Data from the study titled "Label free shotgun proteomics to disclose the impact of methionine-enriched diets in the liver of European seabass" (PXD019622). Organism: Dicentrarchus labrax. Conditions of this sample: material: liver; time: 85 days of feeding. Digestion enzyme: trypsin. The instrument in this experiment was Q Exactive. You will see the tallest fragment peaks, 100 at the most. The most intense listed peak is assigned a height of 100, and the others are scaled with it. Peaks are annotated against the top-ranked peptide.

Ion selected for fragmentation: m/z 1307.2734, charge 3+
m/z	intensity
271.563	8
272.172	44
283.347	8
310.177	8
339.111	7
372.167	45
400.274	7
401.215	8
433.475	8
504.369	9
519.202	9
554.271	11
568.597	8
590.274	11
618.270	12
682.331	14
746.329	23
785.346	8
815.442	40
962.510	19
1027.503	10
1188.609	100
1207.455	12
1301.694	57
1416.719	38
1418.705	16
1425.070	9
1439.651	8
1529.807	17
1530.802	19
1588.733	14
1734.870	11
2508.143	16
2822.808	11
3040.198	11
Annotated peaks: 272.172 y2 | 372.167 b3 | 401.215 y3 | 519.202 b4 | 554.271 b5-64 | 590.274 a5 | 618.270 b5 | 682.331 b6-64 | 746.329 b6 | 815.442 y7 | 962.510 y8 | 1027.503 b9 | 1188.609 y10 | 1301.694 y11 | 1416.719 y12 | 1529.807 y13 | 1530.802 y13+i | 2508.143 y21
Suggested sequence: AHYM(ox)VQPLAFHTPDC(cam)NC(cam)QGFIDLPEFPFGLEPR (0.90)
Elemental formula: C178H255N45O50S3 | Explained intensity: 75% | Backbone bonds with an ion: 14 of 32 | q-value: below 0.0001 | Measured neutral mass: 3918.798 Da